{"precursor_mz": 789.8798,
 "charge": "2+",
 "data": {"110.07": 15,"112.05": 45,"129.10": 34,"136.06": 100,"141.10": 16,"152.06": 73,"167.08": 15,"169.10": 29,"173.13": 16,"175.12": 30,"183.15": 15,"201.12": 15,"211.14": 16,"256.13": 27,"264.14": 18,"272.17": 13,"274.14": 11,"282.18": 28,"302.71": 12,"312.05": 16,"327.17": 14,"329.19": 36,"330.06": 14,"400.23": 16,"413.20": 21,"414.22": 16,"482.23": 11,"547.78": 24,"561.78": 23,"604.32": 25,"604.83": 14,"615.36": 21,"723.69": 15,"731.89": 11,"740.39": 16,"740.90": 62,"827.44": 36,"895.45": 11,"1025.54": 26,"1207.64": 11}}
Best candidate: SSVLS[Phospho]PTPDSKAPGR - confident, 98%
Calculated mass: 1577.7451 Da; Precursor mass error: -0.0 ppm; Backbone bonds with an ion: 7 of 14; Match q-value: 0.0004; Protein's organism: Neurospora crassa; Stretches of unproven order: S1-V3, L4-S5, P6-T7, P8-D9, S10-K11, P13-G14
Peak identities: 175.12 = y(1); 329.19 = y(3); 400.23 = y(4); 615.36 = y(6); 827.44 = y(8); 414.22 = y(8)^2; 1025.54 = y(10); 274.14 = b(3); 547.78 = y(11)-H3PO4^2; 1207.64 = y(12)-H3PO4; 604.32 = y(12)-H3PO4^2; 256.13 = b(3)-H2O

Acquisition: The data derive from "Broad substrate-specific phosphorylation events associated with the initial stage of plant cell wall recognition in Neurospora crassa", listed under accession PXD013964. In terms of species, the sample is from Neurospora crassa. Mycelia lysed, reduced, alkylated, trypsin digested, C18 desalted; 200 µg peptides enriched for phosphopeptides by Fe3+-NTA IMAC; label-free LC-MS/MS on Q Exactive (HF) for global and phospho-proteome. Conditions of this sample: strain: FGSC 2489; genotype: wild type; medium: Vogel's salts, pre-grown on 2% sucrose; treatment: glucomannodextrins; dose: 2 mM; time: 2 minute; extract: IMAC phosphopeptide enrichment. Digestion: trypsin.